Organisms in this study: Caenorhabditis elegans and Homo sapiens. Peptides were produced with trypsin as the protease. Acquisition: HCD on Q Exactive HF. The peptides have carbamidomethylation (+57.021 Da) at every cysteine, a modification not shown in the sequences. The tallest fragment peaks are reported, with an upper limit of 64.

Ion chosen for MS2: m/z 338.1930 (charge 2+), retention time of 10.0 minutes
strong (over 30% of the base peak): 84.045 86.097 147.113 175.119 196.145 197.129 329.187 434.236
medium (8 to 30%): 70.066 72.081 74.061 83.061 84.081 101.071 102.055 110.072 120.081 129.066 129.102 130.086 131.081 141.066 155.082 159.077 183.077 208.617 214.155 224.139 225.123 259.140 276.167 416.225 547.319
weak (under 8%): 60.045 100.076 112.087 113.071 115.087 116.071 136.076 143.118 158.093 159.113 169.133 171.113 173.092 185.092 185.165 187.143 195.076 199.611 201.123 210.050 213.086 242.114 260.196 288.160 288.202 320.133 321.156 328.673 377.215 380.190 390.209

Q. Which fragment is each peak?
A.
| m/z | ion |
|---|---|
| 175.12 | y1 +R |
| 276.17 | y2 +T |
| 434.24 | y4 +SA |
| 171.11 | b2 +VA |
| 158.09 | y1-NH3 |
| 259.14 | y2-NH3 |
| 416.23 | y4-H2O |
| 208.62 | y4-H2O^2 |
| 224.14 | b3-H2O |
| 143.12 | a2 |
| 214.16 | a3 |
| 60.05 | immonium S |
| 72.08 | immonium V |
| 74.06 | immonium T |
| 112.09 | immonium R-NH3 |

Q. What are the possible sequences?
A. VAASATR
Certainty: high
Other possibilities: nothing close